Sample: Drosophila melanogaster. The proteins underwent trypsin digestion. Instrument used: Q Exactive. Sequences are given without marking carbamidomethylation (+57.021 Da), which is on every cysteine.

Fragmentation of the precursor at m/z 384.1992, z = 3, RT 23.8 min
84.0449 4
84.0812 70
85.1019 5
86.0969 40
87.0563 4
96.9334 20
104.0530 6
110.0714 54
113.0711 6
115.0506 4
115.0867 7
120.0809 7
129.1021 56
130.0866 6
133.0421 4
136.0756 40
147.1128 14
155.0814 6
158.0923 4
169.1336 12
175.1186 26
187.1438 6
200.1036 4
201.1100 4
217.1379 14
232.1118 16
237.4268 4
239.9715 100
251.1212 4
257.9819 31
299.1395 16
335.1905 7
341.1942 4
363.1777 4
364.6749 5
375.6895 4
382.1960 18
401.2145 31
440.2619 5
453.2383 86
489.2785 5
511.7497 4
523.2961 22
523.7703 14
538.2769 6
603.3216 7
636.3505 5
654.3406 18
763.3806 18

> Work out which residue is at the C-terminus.
Arginine, i.e. R.

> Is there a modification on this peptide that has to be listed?
Nope.

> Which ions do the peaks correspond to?
imm K-NH3 84.0812
imm H 110.0714
y3 401.2145
y1 175.1186
y6^2+ 382.1960
y6 763.3806
y4 538.2769
y8^2+ 511.7497
imm E-H2O 84.0449
y3^2+ 201.1100
b6^2+ 375.6895
y1-NH3 158.0923
imm C(cam) 133.0421

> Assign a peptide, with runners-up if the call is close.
{"KCVPQHPER": "99%"}

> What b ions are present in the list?
b6.

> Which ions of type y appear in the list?
y1, y3, y4, y6 and y8.

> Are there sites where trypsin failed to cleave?
1, C-terminal to K1.